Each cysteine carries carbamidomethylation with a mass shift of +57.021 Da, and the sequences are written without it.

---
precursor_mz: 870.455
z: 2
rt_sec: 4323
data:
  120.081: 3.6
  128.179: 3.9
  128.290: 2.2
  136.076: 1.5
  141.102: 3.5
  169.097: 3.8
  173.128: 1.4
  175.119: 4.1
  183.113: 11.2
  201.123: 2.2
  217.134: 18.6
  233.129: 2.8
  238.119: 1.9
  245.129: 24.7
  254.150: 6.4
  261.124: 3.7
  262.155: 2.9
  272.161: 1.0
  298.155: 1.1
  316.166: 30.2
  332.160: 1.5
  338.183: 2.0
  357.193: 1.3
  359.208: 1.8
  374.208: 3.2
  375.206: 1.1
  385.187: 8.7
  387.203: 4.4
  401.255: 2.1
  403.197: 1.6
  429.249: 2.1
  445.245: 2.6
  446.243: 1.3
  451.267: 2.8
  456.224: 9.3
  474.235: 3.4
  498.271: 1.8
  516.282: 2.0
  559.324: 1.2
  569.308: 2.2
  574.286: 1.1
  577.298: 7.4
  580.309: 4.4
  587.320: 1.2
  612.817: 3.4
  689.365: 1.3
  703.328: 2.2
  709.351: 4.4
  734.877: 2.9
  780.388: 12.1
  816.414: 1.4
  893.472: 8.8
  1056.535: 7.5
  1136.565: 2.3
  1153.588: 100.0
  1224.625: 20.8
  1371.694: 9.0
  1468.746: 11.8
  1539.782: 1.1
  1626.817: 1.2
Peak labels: 120.081 = F immonium, 136.076 = Y immonium, 141.102 = internal AP-CO, 169.097 = internal AP, 173.128 = a2, 175.119 = y1, 183.113 = b2-H2O, 201.123 = b2, 217.134 = internal PF-CO, 233.129 = internal PY-CO, 245.129 = internal PF, 254.150 = b3-H2O, 261.124 = internal PY, 272.161 = b3, 316.166 = internal APF, 332.160 = internal APY, 338.183 = y2, 374.208 = internal PYL, 387.203 = internal APFA, 403.197 = internal SAPF, 445.245 = internal APYL, 451.267 = y3, 498.271 = b5-H2O, 516.282 = b5, 559.324 = a6, 569.308 = b6-H2O, 574.286 = internal PYLAE, 577.298 = y9^2, 580.309 = y4, 587.320 = b6, 612.817 = y10^2, 689.365 = internal PFAPYL, 703.328 = internal PYLAEE, 709.351 = y5, 734.877 = y12^2, 780.388 = y6, 893.472 = y7, 1056.535 = y8, 1136.565 = y9-NH3, 1153.588 = y9, 1224.625 = y10, 1371.694 = y11, 1468.746 = y12, 1539.782 = y13, 1626.817 = y14
Putative peptide: ISAPFAPYLAEEIYR
Confidence: 0.99
Competing matches: nothing close
PTMs: none; Theoretical neutral mass: 1738.8930 Da; Cleavages seen: 14 of 14; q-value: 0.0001; Organism: Dehalobacter restrictus; Observed mass: 1738.895 Da; Stretches of unproven order: none

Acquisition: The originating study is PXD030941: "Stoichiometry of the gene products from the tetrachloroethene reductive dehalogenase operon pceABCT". The sample comes from Dehalobacter restrictus. Proteins were digested with trypsin. The measurements used Orbitrap Exploris 480 as the mass spectrometer and HCD for fragmentation.